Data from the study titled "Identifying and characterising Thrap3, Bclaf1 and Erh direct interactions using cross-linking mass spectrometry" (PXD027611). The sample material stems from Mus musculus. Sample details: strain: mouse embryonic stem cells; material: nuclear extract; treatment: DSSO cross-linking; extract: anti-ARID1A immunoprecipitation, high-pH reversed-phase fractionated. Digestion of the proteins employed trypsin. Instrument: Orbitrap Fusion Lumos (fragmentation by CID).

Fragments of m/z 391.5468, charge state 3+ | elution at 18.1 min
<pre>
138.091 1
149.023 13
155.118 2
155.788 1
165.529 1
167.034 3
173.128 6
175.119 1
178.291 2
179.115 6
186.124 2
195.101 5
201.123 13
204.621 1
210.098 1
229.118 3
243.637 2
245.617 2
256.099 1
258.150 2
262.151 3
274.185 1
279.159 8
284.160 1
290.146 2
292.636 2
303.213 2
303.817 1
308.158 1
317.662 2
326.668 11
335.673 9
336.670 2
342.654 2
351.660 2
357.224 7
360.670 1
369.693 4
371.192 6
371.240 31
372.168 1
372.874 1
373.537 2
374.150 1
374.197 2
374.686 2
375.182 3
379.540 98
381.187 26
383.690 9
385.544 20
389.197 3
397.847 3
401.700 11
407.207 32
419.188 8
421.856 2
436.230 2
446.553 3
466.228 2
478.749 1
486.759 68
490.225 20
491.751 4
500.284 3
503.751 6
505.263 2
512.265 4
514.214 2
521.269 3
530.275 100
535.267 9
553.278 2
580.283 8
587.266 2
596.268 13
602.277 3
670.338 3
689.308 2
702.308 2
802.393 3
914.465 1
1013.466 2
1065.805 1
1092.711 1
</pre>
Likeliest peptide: ISTKNEEPVR
Probability: 99%
Mods: none
Theoretical neutral mass: 1171.6197 Da
Precursor mass error: -1.0 ppm
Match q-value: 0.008
From protein: SWI/SNF complex subunit SMARCC1 (Smarcc1, P97496)
Protein's organism: Mus musculus
Measured neutral mass: 1171.619 Da
What each peak is: 173.128 -> a2, 175.119 -> y1, 186.124 -> y3^2, 201.123 -> b2, 274.185 -> y2, 284.160 -> b3-H2O, 371.240 -> y3, 385.544 -> prec-H2O^3, 401.700 -> b7^2, 486.759 -> y8^2, 500.284 -> y4, 521.269 -> y9-H2O^2, 530.275 -> y9^2, 802.393 -> b7